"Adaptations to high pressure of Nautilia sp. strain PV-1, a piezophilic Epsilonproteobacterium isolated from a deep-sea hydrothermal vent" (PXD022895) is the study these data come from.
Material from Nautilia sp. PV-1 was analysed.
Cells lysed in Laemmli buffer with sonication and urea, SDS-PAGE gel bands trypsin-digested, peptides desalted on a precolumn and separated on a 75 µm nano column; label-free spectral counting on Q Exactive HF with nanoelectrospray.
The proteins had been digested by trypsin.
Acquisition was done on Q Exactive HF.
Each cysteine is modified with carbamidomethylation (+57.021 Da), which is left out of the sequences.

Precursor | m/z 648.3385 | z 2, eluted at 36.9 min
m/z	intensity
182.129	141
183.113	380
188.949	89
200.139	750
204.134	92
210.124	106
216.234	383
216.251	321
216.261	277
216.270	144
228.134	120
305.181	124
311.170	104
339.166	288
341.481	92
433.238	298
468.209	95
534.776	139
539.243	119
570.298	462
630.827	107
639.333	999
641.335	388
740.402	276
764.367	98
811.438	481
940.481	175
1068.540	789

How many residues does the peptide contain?
Number of residues: 14.

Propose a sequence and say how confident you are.
- QVGAEAVAHGATGK - high, 99%

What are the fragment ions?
[(204.134, "y2"), (305.181, "y3"), (433.238, "y5"), (570.298, "y6"), (641.335, "y7"), (740.402, "y8"), (811.438, "y9"), (940.481, "y10"), (1068.540, "y12"), (534.776, "y12^2+"), (228.134, "b2"), (210.124, "b2-H2O"), (339.166, "b4-NH3"), (468.209, "b5-NH3"), (539.243, "b6-NH3"), (200.139, "a2"), (639.333, "p-H2O^2+")]

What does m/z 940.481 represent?
Identity of m/z 940.481: y10 - the last 10 residues (EAVAHGATGK), charge 1+.

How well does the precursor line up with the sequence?
Expected m/z 648.3388; deviation -0.4 ppm.

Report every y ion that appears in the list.
y2, y3, y5, y6, y7, y8, y9, y10 and y12.